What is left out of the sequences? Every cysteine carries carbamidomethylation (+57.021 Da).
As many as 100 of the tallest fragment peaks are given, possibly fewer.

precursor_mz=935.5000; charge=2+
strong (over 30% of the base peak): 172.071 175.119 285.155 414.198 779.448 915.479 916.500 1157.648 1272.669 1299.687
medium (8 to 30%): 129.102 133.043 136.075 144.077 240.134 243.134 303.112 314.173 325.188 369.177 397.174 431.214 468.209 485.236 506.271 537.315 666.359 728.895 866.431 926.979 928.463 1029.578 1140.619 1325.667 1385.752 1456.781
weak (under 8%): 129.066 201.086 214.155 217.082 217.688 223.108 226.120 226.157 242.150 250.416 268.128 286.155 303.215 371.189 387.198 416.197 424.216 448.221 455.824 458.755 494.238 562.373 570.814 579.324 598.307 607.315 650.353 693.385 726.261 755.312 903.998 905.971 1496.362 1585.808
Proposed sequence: (+43.01)-QLEAIDQLHLEYAKR, probability 90%
Elemental formula: C82H132N24O26
Monoisotopic mass: 1868.9745 Da
Intensity explained: 68%
Protein's organism: Homo sapiens
Peak labels: 172.071 = b1, 916.500 = y7, 175.119 = y1, 1272.669 = y10, 414.198 = b3, 285.155 = b2, 779.448 = y6, 1157.648 = y9, 397.174 = b3-NH3, 1385.752 = y11, 485.236 = b4, 666.359 = y5, 1456.781 = y12, 144.077 = a1, 243.134 = internal LE, 314.173 = internal LEA, 1029.578 = y8, 537.315 = y4, 468.209 = b4-NH3, 1140.619 = y9-NH3, 926.979 = parent-NH3++, 136.075 = Imm-Y, 728.895 = y12++, 570.814 = y9-NH3++, 579.324 = y9++, 242.150 = internal QL, 268.128 = b2-NH3, 303.215 = y2, 458.755 = y7++, 201.086 = internal EA, 214.155 = internal QL-CO, 494.238 = internal DQLH, 693.385 = y11++

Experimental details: Species: Homo sapiens. Recorded for this sample: material: lung tissue; clinical group: lung squamous cell carcinoma tumor; method: label-free LC-MS/MS, Q Exactive, basic reversed-phase fractionation; fraction: bRPLC fraction 07. Digestion: trypsin. Fragmented by HCD.